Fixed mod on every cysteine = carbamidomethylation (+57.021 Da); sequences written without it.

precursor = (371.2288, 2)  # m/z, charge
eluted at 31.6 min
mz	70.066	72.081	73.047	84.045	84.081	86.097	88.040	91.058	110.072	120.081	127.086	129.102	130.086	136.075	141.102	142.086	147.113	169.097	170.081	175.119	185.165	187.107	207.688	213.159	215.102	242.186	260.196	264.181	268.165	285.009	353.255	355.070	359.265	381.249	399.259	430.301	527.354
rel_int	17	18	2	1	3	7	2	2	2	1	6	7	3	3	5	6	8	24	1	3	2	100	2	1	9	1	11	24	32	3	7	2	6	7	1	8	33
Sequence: DVPAVIK 0.99
Monoisotopic mass: 740.4432 Da | Mass error: -0.3 ppm | Share of listed intensity explained: 89% | Bond coverage: 5 of 6 | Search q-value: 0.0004 | From protein: 6-phosphogluconate dehydrogenase-like protein (RAM_00015, A0A9R0NQ06) | Residues: 195-201 | Taxon: Amycolatopsis mediterranei | Precursor neutral mass: 740.443 Da | Order not shown by the fragments: D1-V2
Ions assigned: {"imm. P": 70.066, "imm. V": 72.081, "imm. K-NH3": 84.081, "imm. L/I": 86.097, "a_1": 88.040, "y_1-H2O": 129.102, "y_1-NH3": 130.086, "int(PA-CO)": 141.102, "y_1": 147.113, "int(PA)": 169.097, "int(VI-CO)": 185.165, "a_2": 187.107, "int(VI)": 213.159, "b_2": 215.102, "y_2-H2O": 242.186, "y_2": 260.196, "y_5²⁺": 264.181, "int(VPA)": 268.165, "y_3": 359.265, "int(PAVI)": 381.249, "y_4": 430.301, "y_5": 527.354}

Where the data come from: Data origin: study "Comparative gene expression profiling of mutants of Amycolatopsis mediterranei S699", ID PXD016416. The sample under study is from Amycolatopsis mediterranei S699. Conditions of this sample: material: cells. For digestion, trypsin was used. The experiment used Q Exactive as its mass spectrometer.